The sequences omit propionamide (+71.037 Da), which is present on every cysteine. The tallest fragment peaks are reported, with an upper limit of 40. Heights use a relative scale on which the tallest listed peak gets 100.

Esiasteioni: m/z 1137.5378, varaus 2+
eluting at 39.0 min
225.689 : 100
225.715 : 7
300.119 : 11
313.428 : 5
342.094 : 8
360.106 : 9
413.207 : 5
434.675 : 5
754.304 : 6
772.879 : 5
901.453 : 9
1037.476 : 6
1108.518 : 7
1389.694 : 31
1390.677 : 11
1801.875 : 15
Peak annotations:
1389.694 → y13
1801.875 → y17
300.119 → internal-PSD
360.106 → b3
901.453 → y17++
342.094 → b3-H2O
1108.518 → y10
1037.476 → y9
754.304 → b7-H2O
413.207 → internal-DLPS
Best hit: EDDLPSDLPALAADFAEDKEI (probable, 90%)
Mods: none | Chemical formula: C99H152N22O39 | Monoisotopic mass: 2273.0587 Da | Share of listed intensity explained: 45% | Backbone bonds with an ion: 5 of 20 | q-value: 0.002 | Observed mass: 2273.061 Da | Cleavage: one end was not made by the enzyme

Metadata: Digest: trypsin. Precursors were fragmented using HCD; instrument: Orbitrap Exploris 240.